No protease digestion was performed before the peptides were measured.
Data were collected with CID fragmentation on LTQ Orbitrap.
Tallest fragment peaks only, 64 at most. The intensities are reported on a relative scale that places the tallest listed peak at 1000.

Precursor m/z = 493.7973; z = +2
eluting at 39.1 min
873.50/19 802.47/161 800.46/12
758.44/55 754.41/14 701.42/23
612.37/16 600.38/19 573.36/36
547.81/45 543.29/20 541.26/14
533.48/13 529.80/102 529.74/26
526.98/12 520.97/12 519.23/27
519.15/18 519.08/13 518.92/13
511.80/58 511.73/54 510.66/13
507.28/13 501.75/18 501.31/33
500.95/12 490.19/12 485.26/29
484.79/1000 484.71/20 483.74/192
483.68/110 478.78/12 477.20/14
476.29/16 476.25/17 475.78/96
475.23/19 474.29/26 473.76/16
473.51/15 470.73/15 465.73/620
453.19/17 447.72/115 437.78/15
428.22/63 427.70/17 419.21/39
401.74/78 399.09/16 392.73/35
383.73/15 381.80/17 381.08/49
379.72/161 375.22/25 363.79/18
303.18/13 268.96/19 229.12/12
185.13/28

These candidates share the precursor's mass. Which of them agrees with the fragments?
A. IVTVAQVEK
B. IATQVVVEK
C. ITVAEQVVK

Candidate B. The b and y ions that match come to 3 for A, 9 for B and 1 for C.

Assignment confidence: 99%
Peak identities:
375.22	y3
474.29	y4
573.36	y5
701.42	y6
802.47	y7
401.74	y7 2+
873.50	y8
185.13	b2
612.37	b6
392.73	y7-H2O 2+
484.79	precursor-H2O 2+